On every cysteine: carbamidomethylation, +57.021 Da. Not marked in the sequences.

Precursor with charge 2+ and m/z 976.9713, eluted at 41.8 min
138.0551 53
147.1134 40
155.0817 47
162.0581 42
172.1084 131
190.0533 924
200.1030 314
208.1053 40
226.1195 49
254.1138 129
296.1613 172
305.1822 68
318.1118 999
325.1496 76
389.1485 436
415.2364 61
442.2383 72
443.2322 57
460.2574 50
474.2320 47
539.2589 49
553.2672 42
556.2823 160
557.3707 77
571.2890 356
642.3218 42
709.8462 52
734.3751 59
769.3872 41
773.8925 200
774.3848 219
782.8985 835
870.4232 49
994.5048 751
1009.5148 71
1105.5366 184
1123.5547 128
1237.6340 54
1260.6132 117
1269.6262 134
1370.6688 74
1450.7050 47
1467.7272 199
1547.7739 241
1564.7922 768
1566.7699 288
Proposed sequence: (+42.01)-M(+15.99)QAPPTFQPQNVNHGTK, 99%
Formula: C84H129N25O27S
Intensity explained: 87%
Backbone bonds with an ion: 12 of 16
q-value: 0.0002
Protein: Transglutaminase-like domain-containing protein (DPMN_165243, A0A9D4EVQ6)
Order not shown by the fragments: F7-Q8, P9-Q10, N11-V12, G15-T16
Annotated peaks: y1 147.1134 | a1 162.0581 | int. QA-CO 172.1084 | b1 190.0533 | int. QA 200.1030 | int. QP 226.1195 | b2-CH4SO 254.1138 | int. PPT 296.1613 | y3 305.1822 | b2 318.1118 | b3-CH4SO 325.1496 | b3 389.1485 | y4 442.2383 | int. PTFQ 474.2320 | y5-NH3 539.2589 | y10-NH3++ 553.2672 | y5 556.2823 | int. PPTFQ 571.2890 | y13++ 734.3751 | y7 769.3872 | y14-H2O++ 773.8925 | y14-NH3++ 774.3848 | y14++ 782.8985 | y9 994.5048 | y10-NH3 1105.5366 | y11 1269.6262 | y12 1370.6688 | y13-NH3 1450.7050 | y13 1467.7272 | y14-NH3 1547.7739 | y14 1564.7922

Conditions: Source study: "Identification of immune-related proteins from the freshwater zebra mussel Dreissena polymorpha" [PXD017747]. The sample analysed here came from Dreissena polymorpha. Digested with trypsin. The data come from Q Exactive HF.